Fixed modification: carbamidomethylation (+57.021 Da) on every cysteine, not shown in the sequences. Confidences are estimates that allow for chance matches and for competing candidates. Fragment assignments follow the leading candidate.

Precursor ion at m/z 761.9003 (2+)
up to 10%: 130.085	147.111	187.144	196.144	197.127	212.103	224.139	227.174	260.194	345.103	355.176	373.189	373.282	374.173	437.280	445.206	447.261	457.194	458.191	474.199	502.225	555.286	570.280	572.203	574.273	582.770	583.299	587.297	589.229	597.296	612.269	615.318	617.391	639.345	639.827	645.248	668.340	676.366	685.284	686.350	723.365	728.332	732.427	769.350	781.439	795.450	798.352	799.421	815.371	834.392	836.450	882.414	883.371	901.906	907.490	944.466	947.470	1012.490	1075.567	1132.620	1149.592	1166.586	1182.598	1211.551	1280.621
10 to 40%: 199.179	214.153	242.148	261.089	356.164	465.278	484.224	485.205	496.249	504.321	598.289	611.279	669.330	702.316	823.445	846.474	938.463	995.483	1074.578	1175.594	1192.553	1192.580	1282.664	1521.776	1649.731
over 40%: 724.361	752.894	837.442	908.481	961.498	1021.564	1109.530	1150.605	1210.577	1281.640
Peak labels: II-CO internal 199.179 | a2 214.153 | b2-H2O 224.139 | II internal 227.174 | b2 242.148 | ME internal 261.089 | b3-H2O 355.176 | b3-NH3 356.164 | b3 373.189 | LME internal 374.173 | MELA internal 445.206 | b4-H2O 484.224 | b4-NH3 485.205 | y4 496.249 | b4 502.225 | b5-NH3 598.289 | y5 611.279 | b5 615.318 | b6-H2O 668.340 | b6-NH3 669.330 | b6 686.350 | y6 724.361 | parent-H2O(2+) 752.894 | y7 837.442 | y8 908.481 | y9 1021.564 | y10 1150.605 | y11 1281.640
Rank 1: QLMELAIIN(deam)GTYR
Match confidence: 99%
Next best: none
PTMs: deamidation on N9
Calculated monoisotopic mass: 1521.7861 Da
Mass error: -0.0 ppm
Explained intensity: 49%
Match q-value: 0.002
Observed mass: 1521.786 Da

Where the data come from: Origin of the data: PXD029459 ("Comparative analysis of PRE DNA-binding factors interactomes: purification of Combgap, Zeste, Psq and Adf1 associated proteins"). The sample comes from Drosophila melanogaster. S2 nuclear extract immunoprecipitated with antibody-coupled protein A Sepharose, SDS elution, TCA precipitation, SDC reduction/alkylation, trypsin digestion, SDB-RPS StageTip cleanup; nanoLC C18 reverse phase, Orbitrap Fusion Lumos, DDA with HCD. Experimental condition: strain: S2 cells; material: nuclear extract; extract: immunoprecipitation eluate. Cleaved with trypsin. Tandem mass spectra were obtained on Orbitrap Fusion Lumos.